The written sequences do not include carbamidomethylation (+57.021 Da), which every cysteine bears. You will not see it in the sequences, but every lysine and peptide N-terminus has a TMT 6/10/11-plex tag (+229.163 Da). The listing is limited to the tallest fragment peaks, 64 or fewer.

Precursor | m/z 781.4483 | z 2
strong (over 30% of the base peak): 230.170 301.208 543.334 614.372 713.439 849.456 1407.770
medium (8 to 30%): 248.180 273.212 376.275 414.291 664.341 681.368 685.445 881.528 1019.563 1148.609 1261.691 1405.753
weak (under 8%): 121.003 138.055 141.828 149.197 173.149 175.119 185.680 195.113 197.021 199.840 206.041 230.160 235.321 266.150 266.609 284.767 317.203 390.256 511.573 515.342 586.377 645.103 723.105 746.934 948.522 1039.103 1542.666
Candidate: ALEAVPAPPASGPR
Confidence: 99%
Formula: C67[13C]4H117N18[15N]O20
Error: -0.4 ppm
Bonds covered: 7 of 13
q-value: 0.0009
Protein: Beta/gamma crystallin domain-containing protein 1 (CRYBG1, Q9Y4K1)
Protein positions: 521-534
Organism: Homo sapiens
Measured neutral mass: 1560.882 Da
Explained peaks:
175.119	y1+
195.113	int(PP)
230.170	cleaved tag
266.150	int(PAP)
273.212	a1+
301.208	b1+
414.291	b2+
515.342	a3+
543.334	b3+
586.377	a4+
614.372	b4+
664.341	y7-NH3+
681.368	y7+
685.445	a5+
713.439	b5+
849.456	y9+
881.528	b7+
948.522	y10+
1019.563	y11+
1148.609	y12+
1261.691	y13+

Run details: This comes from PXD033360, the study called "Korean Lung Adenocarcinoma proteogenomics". The origin of the sample is Homo sapiens. Digestion: trypsin. Precursors were fragmented using HCD; instrument: Q Exactive.